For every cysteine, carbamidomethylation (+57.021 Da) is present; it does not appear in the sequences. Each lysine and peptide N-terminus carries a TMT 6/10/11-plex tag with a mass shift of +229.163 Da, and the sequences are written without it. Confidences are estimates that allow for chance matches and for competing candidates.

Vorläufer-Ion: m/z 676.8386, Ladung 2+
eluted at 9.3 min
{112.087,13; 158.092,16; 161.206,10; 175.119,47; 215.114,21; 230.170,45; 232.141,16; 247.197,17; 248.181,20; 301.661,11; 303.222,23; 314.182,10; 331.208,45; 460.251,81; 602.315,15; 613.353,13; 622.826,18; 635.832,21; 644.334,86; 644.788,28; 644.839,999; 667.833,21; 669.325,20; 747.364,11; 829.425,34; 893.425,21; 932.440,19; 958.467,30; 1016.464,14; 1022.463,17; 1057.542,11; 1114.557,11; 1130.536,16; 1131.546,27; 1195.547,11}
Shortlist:
1. TM[Oxidation]QATDEVGR - almost certain, 99%
Modified residues: oxidation on M2
Calculated mass: 1351.6605 Da
Precursor error: +1.6 ppm
Intensity explained: 82%
Bonds covered: 5 of 9
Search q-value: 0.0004
Annotation: y1 (175.12), y2 (232.14), y3 (331.21), y4 (460.25), y7 (747.36), b6 (893.43), b7 (1022.46), y1-NH3 (158.09), y2-NH3 (215.11), y3-NH3 (314.18), b4-CH4SO (613.35), b6-CH4SO (829.43), b7-CH4SO (958.47), b8-CH4SO (1057.54), b9-CH4SO (1114.56), a1 (303.22), p-CH4SO 2+ (644.84), p-H2O 2+ (667.83), immonium R-NH3 (112.09), whole tag (230.17)

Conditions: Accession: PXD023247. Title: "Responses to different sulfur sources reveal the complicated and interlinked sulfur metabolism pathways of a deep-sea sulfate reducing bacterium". Biological source: Oceanidesulfovibrio marinus. Experimental condition: run type: fraction series; strain: CS1; material: cells. Digestion enzyme: trypsin. MS/MS on Q Exactive Plus, fragmentation by HCD.